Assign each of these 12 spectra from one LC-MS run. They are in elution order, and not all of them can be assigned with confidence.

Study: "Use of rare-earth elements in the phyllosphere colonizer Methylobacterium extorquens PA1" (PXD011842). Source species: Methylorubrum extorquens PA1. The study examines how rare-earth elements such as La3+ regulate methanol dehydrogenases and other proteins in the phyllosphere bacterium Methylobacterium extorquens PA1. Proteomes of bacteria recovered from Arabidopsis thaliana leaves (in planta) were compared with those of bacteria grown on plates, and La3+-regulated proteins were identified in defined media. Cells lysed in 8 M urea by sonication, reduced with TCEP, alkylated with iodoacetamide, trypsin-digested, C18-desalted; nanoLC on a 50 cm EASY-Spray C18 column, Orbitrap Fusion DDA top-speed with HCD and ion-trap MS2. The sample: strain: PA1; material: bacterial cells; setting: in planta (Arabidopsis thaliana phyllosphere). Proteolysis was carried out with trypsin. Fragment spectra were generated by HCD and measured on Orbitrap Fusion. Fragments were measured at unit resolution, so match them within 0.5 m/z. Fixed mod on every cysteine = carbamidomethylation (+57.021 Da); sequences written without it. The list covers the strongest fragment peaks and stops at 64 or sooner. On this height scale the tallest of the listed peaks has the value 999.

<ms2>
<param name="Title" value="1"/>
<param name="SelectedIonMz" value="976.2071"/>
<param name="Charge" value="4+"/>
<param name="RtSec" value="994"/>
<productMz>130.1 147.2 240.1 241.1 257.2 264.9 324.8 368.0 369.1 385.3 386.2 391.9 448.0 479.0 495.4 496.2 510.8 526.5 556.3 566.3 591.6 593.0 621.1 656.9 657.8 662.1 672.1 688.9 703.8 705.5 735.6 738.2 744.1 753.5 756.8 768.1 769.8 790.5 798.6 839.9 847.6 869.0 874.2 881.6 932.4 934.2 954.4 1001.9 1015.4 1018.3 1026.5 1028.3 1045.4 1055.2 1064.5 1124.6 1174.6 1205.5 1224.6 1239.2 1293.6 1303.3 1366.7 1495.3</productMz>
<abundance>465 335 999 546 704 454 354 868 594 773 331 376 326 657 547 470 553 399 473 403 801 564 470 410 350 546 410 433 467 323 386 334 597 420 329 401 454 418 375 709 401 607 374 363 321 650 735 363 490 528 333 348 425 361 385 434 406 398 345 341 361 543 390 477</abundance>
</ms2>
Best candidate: no confident match

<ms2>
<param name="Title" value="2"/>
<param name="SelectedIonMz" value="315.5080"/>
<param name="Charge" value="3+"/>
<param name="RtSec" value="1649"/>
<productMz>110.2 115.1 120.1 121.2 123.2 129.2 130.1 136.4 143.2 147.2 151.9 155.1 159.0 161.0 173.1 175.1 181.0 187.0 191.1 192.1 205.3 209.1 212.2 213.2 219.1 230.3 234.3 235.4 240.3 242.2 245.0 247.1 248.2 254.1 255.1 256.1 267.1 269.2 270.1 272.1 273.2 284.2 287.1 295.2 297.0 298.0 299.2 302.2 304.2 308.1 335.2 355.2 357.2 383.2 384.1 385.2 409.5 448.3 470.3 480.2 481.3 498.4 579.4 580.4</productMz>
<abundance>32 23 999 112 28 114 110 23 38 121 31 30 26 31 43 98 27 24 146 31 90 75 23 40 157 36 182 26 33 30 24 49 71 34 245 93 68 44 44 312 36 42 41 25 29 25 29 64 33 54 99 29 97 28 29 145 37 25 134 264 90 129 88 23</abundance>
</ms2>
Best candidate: no reliable match

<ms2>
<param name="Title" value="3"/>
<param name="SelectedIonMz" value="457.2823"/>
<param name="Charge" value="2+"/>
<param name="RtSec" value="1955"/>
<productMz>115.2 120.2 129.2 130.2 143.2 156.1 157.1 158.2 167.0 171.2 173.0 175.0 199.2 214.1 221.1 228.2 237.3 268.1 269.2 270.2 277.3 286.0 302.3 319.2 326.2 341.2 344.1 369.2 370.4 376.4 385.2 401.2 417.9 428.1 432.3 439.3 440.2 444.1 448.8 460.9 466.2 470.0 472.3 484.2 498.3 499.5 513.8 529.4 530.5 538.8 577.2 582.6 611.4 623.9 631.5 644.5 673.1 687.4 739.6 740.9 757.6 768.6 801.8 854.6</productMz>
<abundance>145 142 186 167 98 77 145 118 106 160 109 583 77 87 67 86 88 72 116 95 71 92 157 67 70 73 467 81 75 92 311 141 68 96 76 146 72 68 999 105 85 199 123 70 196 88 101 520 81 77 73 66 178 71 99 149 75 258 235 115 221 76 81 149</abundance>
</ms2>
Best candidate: RLDLLQR, probable, 90%
What each peak is:
y1 +R	175.0
y4 +LLQ	529.4
y5 +D	644.5
y6 +L	757.6
b3 +RLD	385.2
b4 +L	498.3
b5 +L	611.4
b6 +Q	739.6
y1-H2O	157.1
a1	129.2
b4 iso1	499.5
y4 iso1	530.5

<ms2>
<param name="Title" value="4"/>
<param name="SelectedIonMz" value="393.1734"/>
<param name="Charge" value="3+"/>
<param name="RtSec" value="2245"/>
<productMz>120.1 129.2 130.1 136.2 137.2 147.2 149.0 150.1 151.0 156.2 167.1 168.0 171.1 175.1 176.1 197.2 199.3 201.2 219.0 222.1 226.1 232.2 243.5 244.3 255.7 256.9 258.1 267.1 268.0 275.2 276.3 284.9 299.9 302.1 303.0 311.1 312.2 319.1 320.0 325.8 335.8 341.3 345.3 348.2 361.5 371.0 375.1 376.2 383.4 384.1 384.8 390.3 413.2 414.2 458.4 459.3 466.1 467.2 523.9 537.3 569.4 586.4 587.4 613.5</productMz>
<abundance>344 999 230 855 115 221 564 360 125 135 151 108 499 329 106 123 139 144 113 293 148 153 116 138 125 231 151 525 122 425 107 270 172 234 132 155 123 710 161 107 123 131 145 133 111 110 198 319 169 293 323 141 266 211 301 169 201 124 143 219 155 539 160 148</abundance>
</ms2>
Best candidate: no confident match

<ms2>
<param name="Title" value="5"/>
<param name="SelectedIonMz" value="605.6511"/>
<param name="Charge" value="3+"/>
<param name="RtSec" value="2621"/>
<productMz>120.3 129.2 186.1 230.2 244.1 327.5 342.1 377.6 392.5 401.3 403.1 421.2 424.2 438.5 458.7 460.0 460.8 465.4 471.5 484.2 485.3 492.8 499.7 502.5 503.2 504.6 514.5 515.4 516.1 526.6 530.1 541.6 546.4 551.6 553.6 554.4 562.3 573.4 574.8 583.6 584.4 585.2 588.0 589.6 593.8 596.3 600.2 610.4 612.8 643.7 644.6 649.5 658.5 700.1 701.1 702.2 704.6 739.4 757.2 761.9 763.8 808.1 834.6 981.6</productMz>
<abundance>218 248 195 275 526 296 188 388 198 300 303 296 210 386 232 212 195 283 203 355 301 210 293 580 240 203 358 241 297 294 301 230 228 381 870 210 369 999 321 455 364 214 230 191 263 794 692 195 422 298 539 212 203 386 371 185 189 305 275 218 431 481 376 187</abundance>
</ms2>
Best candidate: EATDIRANGDQAATLIR, probable, 85%
What each peak is:
y3 +LIR	401.3
y4 +T	502.5
y5 +A	573.4
y6 +A	644.6
y10++	530.1
y12++ +RA	643.7
y13++ +I	700.1
y15++ +TD	808.1

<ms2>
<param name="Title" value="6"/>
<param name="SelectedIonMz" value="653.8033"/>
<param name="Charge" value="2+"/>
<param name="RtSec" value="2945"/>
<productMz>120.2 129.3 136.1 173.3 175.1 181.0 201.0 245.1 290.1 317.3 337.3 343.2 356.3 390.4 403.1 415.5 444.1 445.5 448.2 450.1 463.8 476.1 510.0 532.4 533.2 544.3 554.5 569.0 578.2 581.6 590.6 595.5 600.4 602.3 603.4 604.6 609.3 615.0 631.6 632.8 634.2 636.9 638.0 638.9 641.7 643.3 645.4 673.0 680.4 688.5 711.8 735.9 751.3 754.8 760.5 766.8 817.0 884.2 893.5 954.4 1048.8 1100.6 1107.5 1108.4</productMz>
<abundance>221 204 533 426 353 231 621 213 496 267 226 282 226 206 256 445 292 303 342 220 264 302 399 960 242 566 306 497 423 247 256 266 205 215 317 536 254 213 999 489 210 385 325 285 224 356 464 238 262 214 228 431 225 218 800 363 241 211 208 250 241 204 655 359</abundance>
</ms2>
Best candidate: none found

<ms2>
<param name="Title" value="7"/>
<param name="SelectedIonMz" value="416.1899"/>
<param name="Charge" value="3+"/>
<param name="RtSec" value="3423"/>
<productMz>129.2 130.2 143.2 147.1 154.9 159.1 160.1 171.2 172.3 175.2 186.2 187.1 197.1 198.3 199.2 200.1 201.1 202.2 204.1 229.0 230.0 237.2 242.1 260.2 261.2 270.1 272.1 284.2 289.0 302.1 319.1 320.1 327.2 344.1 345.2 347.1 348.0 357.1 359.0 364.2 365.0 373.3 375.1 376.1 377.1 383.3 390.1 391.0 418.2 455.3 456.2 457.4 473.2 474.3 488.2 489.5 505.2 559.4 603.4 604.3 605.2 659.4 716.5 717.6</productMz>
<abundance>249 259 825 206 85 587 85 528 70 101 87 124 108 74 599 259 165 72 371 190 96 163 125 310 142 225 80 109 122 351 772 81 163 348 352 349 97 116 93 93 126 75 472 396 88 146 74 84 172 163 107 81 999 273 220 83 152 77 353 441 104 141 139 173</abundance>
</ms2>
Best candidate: unknown

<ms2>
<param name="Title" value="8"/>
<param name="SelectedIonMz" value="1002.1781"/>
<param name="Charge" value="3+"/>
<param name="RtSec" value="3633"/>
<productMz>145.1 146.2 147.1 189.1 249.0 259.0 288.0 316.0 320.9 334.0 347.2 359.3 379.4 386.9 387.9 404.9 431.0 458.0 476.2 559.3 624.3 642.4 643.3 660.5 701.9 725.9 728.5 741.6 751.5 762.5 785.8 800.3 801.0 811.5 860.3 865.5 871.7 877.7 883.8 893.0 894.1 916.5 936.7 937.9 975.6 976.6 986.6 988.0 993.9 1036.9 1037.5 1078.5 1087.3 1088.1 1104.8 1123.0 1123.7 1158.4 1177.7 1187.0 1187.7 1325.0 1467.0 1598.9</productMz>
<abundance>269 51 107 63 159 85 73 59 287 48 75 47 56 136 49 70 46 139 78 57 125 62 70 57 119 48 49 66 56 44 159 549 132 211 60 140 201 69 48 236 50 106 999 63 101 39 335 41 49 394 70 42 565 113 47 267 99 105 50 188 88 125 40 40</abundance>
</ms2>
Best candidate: unknown

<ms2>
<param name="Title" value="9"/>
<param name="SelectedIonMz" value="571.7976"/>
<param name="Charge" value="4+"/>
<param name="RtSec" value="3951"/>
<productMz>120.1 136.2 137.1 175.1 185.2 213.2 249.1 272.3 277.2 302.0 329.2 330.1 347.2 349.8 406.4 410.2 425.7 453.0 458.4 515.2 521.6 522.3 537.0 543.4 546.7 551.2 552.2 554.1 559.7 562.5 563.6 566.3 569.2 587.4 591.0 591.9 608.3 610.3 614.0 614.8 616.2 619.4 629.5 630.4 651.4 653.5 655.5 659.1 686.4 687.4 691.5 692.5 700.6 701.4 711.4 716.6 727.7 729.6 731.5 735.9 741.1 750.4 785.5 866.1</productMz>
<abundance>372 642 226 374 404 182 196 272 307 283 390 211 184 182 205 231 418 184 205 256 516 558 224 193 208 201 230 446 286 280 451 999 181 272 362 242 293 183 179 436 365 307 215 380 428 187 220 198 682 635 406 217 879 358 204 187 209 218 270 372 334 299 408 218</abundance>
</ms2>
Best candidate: GTFHDEEGRLVASVAQEGLIR, probable, 90%
What each peak is:
y1 +R	175.1
y4 +GLI	458.4
y5 +E	587.4
y10++	522.3
y17+++	614.8
b9++	515.2
b13++	700.6
b15++ +VA	785.5
imm F	120.1

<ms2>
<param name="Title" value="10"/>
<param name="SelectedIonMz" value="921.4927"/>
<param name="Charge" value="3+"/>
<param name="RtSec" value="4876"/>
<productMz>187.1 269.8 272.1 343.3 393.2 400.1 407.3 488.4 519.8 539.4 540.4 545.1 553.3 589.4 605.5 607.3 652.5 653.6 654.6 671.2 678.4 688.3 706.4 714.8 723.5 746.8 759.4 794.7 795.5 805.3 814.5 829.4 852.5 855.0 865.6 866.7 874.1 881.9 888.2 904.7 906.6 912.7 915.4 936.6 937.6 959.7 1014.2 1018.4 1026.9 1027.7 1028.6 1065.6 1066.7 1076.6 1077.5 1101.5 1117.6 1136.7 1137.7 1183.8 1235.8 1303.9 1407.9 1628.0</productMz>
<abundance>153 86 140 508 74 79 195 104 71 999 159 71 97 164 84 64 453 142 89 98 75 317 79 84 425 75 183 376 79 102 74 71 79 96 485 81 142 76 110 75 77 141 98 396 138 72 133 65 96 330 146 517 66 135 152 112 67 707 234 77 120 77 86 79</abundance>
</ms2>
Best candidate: no reliable match

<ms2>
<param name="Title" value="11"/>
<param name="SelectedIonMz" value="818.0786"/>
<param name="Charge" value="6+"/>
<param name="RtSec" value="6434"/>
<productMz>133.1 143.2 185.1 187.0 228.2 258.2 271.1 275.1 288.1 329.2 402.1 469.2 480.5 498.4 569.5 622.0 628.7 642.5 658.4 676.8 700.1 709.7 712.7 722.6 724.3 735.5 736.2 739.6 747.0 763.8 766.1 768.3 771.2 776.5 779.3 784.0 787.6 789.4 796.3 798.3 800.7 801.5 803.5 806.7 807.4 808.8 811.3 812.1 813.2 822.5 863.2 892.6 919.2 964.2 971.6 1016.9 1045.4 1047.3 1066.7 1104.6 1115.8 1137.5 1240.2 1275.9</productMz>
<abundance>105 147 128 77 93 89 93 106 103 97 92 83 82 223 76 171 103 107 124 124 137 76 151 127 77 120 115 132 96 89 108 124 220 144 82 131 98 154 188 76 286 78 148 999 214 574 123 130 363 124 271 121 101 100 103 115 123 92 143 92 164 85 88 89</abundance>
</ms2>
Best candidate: unidentified

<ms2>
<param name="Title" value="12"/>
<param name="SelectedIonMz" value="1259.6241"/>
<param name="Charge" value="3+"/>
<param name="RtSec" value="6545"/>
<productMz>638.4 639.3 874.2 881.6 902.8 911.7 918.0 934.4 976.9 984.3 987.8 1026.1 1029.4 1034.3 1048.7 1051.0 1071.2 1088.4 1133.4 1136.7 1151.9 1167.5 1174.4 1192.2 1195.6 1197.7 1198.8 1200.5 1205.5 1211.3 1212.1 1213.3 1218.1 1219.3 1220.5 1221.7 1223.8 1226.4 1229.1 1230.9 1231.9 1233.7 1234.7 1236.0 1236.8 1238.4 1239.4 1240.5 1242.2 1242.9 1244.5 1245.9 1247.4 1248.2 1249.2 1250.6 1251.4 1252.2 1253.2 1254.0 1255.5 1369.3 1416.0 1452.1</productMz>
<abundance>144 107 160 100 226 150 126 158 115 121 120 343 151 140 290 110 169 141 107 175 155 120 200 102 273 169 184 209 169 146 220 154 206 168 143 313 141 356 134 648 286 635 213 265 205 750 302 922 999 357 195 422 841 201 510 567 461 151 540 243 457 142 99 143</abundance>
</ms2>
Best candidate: no confident match